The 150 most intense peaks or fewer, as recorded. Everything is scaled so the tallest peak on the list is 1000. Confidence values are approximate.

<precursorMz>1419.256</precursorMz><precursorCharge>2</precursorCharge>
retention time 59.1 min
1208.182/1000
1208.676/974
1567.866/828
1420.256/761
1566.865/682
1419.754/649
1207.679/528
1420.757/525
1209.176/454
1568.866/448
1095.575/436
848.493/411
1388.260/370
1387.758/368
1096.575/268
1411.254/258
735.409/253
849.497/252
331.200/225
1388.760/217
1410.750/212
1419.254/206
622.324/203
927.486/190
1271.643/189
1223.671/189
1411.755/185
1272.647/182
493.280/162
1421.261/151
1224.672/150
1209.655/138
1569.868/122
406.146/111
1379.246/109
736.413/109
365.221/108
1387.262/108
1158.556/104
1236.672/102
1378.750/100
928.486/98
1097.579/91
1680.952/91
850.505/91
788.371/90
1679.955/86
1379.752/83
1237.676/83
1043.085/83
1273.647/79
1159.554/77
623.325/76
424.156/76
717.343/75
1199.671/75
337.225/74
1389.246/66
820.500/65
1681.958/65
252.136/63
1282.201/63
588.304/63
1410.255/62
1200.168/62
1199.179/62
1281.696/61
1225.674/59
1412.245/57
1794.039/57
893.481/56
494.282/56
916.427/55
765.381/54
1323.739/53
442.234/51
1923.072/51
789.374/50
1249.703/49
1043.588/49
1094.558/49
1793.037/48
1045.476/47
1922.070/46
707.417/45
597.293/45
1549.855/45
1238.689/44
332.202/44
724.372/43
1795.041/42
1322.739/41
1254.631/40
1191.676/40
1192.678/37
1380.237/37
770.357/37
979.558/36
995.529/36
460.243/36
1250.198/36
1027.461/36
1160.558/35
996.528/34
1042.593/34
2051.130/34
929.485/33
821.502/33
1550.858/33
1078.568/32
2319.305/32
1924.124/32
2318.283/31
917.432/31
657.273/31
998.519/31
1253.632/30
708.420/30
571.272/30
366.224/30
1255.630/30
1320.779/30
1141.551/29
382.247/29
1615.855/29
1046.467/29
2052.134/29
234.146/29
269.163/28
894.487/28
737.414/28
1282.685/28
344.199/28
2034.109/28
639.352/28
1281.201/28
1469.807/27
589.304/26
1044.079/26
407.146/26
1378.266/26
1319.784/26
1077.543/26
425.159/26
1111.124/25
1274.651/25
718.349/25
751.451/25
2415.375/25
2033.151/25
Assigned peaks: y2 +SK (234.146), y3 +P (331.200), y4 +E (460.243), y5 +Q (588.304), y6 +E (717.343), y8 +PI (927.486), y9 +A (998.519), y10 +P (1095.575), y11 +K (1223.671), y12 +V (1322.739), y13 +F (1469.807), y13++ (735.409), y14 +P (1566.865), y15 +I (1679.955), y16 +L (1793.037), y17 +E (1922.070), y22++ (1207.679), y23++ +M[Oxidation] (1281.201), b3 +EFM[Oxidation] (424.156), b7 (788.371), b8 +Q (916.427), b9 +E (1045.476), b10 +L (1158.556), b11 +I (1271.643), y4-H2O (442.234), y5-NH3 (571.272), b3-H2O (406.146), b6-H2O (657.273), b7-CH4SO (724.372), b7-H2O (770.357), b9-H2O (1027.461), b10-CH4SO (1094.558), b11-H2O (1253.632), b18-H2O++ (995.529), precursor-CH4SO++ (1387.262), precursor-H2O++ (1410.255), precursor-NH3++ (1410.750), precursor++ (1419.254), internal PPG (252.136), internal PFV (344.199), internal PPGL (365.221), internal PPGLQ (493.280), internal PIEQE (597.293), internal PPGLQE (622.324), y3 13C (332.202), internal PPGL 13C (366.224), b3-H2O 13C (407.146), b3 13C (425.159), internal PPGLQ 13C (494.282), y5 13C (589.304), internal PPGLQE 13C (623.325), y6 13C (718.349), b7 13C (789.374), b8 13C (917.432), y8 13C (928.486), y8 13C2 (929.485), y10 13C (1096.575), y10 13C2 (1097.579), b10 13C (1159.554), b10 13C2 (1160.558), y22++ 13C (1208.182), y22++ 13C2 (1208.676), y22++ 13C3 (1209.176), y11 13C (1224.672), y11 13C2 (1225.674), b11-H2O 13C (1254.631), b11-H2O 13C2 (1255.630), b11 13C (1272.647), b11 13C2 (1273.647), b11 13C3 (1274.651), y23++ 13C (1281.696), y23++ 13C2 (1282.201), y12 13C (1323.739), precursor-NH3++ 13C (1411.254), precursor-NH3++ 13C2 (1411.755), precursor-NH3++ 13C3 (1412.245), precursor++ 13C (1419.754), precursor++ 13C2 (1420.256), precursor++ 13C3 (1420.757), y14 13C (1567.866), y14 13C2 (1568.866), y14 13C3 (1569.868), y15 13C (1680.952), y15 13C2 (1681.958), y16 13C (1794.039), y16 13C2 (1795.041), y17 13C (1923.072)
Peptide: EFM[Oxidation]PPGLQELIPFVKPAPIEQEPSK (firm)
Mods: oxidation on M3
Monoisotopic mass: 2836.4721 Da
Explained intensity: 75%
Source protein: Serine--tRNA ligase, cytoplasmic (SARS1, P49591)
Species: Homo sapiens
Neutral mass: 2836.497 Da
Stretches of unproven order: E1-F2, P4-L7, P18-I19, S24-K25

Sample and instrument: Sample source (organism): Homo sapiens. Protease used: trypsin. Precursor fragmentation: HCD.